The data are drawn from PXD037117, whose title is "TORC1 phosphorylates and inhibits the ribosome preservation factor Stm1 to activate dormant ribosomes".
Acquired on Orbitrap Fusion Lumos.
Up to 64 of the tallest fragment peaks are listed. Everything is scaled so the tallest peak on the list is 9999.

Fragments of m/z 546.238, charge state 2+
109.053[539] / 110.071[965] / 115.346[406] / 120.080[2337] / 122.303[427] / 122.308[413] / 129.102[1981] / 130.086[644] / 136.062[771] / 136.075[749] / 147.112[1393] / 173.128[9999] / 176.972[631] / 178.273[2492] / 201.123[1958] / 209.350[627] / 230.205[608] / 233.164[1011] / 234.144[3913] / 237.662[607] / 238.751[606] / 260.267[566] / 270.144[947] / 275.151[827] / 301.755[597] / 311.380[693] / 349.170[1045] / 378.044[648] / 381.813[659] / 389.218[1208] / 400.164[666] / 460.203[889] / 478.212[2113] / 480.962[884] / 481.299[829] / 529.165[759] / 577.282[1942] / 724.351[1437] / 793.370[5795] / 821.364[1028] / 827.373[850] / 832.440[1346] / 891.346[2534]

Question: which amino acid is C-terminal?
K (lysine).

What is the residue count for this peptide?
Length: 9 residues.

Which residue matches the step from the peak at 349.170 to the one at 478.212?
It works out to 129.042, which fits glutamate (E) (residue mass 129.043).

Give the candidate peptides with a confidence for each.
SIS[Phospho]FVEDSK
Reliability: 99%
Other contenders: none close

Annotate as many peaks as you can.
[(120.080, "imm F"), (129.102, "y1-H2O"), (130.086, "y1-NH3"), (147.112, "y1"), (173.128, "a2"), (201.123, "b2"), (234.144, "y2"), (270.144, "b3-H3PO4"), (349.170, "y3"), (460.203, "y4-H2O"), (478.212, "y4"), (577.282, "y5"), (724.351, "y6"), (793.370, "y7-H3PO4"), (891.346, "y7")]